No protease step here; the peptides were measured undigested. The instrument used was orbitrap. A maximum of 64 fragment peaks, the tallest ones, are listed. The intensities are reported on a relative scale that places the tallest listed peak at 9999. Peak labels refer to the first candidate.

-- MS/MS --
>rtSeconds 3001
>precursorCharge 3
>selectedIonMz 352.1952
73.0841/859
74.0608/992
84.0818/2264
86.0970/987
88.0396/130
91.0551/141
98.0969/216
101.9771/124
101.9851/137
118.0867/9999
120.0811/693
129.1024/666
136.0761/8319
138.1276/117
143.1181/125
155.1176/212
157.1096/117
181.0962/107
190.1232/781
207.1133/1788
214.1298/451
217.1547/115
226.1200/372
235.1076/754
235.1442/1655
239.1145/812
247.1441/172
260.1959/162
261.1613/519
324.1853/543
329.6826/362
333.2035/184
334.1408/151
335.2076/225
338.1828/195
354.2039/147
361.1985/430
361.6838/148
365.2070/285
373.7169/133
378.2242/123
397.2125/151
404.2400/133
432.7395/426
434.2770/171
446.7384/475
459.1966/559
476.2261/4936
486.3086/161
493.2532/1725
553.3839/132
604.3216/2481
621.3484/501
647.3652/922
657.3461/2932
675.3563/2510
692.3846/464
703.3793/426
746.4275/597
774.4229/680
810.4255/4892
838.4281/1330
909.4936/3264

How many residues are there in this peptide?
Residues: 9.

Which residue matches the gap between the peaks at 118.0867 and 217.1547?
The difference is 99.0680, which corresponds to valine (V), residue mass 99.0684.

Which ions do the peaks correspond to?
m/z 118.0867: y1+
m/z 136.0761: Imm-Y
m/z 476.2261: b4+
m/z 810.4255: a7+
m/z 657.3461: b6-H2O+
m/z 675.3563: b6+
m/z 604.3216: b5+
m/z 84.0818: Imm-K-NH3
m/z 207.1133: internal AY-CO
m/z 838.4281: b7+
m/z 647.3652: a6+
m/z 235.1076: internal AY
m/z 120.0811: Imm-F
m/z 459.1966: b4-NH3+
m/z 214.1298: b2+
m/z 361.1985: b3+
m/z 338.1828: b6++
m/z 333.2035: a3+
m/z 88.0396: Imm-D
m/z 217.1547: y2+

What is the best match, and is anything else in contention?
- RGFDKAYVV (99%)

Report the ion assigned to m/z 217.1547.
The peak at m/z 217.1547 comes from y2+, that is, the last 2 residues (VV), charge 1+.

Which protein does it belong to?
Barrier-to-autointegration factor (BANF1, O75531), residues 37 to 45.

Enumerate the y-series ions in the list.
y1 and y2.